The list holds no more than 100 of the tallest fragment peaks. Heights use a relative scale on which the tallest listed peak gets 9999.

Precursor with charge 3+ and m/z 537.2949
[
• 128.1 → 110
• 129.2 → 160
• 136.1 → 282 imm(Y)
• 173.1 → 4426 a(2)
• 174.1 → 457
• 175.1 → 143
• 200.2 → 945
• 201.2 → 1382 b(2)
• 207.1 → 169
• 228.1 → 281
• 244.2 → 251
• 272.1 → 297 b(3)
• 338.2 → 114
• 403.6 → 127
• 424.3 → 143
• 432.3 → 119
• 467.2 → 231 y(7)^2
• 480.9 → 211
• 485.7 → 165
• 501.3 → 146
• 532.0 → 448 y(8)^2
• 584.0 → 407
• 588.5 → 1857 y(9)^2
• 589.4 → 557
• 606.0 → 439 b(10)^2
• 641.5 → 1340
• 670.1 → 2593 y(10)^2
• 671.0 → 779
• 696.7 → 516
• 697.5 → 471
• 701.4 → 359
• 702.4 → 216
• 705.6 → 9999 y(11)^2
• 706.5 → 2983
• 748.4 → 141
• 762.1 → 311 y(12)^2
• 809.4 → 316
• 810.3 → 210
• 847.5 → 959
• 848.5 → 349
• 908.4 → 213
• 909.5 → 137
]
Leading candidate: SLAYIERDVYRPK [firm]
Formula: C73H116N20O21
Precursor mass error: +0.3 ppm
Intensity explained: 62%
Backbone bonds with an ion: 7 of 12
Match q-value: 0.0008
From protein: MORC family CW-type zinc finger protein 3 (Morc3, F7BJB9)
Location: 281-293
Organism: Mus musculus

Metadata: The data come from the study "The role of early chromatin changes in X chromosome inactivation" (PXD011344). Species sampled: Mus musculus. Experimental condition: strain: TX1072 female embryonic stem cell line or derived clone; material: embryonic stem cell nuclear extract; extract: anti-FLAG immunoprecipitation, on-bead digest. Protease for the digest: trypsin. The instrument was Orbitrap Fusion, and the fragmentation method was HCD. Fragment masses are of low resolution, good to about 0.5 m/z.